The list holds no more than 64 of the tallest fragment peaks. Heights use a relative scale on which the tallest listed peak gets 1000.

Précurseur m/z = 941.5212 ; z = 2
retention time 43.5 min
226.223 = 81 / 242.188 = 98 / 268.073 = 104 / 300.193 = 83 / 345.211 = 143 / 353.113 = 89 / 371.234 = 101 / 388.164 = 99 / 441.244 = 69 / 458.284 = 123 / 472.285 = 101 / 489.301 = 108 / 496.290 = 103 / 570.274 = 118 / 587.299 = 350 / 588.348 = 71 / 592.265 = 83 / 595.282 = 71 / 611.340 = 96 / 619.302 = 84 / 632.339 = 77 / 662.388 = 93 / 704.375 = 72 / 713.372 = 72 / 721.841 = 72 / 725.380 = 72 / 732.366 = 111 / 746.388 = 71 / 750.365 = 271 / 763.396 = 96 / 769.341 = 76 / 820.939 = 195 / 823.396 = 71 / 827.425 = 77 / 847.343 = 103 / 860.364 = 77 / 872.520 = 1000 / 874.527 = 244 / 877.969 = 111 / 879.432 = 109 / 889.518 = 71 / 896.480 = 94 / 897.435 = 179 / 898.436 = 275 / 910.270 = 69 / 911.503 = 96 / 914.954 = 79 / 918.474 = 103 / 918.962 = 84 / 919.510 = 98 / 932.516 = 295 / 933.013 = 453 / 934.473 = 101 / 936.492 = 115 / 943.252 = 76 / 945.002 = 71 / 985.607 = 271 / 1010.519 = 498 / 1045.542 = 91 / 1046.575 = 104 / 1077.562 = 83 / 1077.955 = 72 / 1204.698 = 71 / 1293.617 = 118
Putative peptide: KIETDYFIPLFGLTPK, 0.99
Cleavages seen: 9 of 15
Marked peaks:
* 872.520 = y8
* 1010.519 = b8
* 933.013 = prec-NH3²⁺
* 587.299 = b5
* 932.516 = prec-H2O²⁺
* 750.365 = b6
* 985.607 = y9
* 820.939 = y14²⁺
* 897.435 = b7
* 345.211 = y3
* 570.274 = b5-NH3
* 732.366 = b6-H2O
* 879.432 = b7-H2O
* 371.234 = b3
* 472.285 = b4
* 242.188 = b2
* 662.388 = y6
* 704.375 = b12-NH3²⁺

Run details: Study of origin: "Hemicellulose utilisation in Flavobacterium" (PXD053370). Organism of origin: Flavobacterium sp. F52. Sample details: material: whole cells; medium: minimal A medium with glucose. Peptides were produced with trypsin as the protease. Instrument for these spectra: Orbitrap Fusion.